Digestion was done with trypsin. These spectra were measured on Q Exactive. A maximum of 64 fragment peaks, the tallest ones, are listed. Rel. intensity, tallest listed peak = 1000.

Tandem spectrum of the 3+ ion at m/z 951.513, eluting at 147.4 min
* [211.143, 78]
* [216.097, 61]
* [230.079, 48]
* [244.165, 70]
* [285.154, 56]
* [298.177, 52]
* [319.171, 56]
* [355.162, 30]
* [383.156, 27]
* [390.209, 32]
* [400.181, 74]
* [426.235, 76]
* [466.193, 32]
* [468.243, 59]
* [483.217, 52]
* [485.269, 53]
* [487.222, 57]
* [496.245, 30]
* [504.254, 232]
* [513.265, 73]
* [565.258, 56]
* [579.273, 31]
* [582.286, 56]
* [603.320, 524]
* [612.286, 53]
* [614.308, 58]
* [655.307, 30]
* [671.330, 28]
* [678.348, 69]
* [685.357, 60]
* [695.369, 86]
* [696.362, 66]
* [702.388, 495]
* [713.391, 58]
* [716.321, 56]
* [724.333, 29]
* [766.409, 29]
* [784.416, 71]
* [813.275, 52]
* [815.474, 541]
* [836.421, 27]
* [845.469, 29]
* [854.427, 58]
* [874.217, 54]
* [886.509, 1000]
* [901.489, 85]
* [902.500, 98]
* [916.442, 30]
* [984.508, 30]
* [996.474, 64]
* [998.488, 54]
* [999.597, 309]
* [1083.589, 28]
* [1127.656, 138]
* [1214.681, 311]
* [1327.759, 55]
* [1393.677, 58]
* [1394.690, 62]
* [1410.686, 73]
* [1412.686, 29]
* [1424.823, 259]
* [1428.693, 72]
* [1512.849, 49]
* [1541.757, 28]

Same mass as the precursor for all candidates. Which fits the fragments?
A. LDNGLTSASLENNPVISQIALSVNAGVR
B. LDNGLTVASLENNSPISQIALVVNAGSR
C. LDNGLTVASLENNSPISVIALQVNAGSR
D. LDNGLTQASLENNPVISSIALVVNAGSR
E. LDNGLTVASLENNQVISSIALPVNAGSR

The answer is LDNGLTVASLENNSPISQIALVVNAGSR, option B.

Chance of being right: 99%
Peaks accounted for: 211.143 = int(PI), 216.097 = int(SQ), 230.079 = int(DN), 285.154 = int(NGL), 298.177 = int(SPI), 319.171 = y3, 383.156 = b4-NH3, 390.209 = y4, 400.181 = b4, 426.235 = int(PISQ), 485.269 = a5, 487.222 = y5-NH3, 496.245 = b5-NH3, 504.254 = y5, 513.265 = b5, 603.320 = y6, 614.308 = b6, 685.357 = y7-NH3, 695.369 = b7-H2O, 696.362 = b7-NH3, 702.388 = y7, 713.391 = b7, 766.409 = b8-H2O, 784.416 = b8, 815.474 = y8, 854.427 = b9-NH3, 886.509 = y9, 999.597 = y10, 1127.656 = y11, 1214.681 = y12, 1327.759 = y13, 1410.686 = b14-H2O, 1424.823 = y14, 1428.693 = b14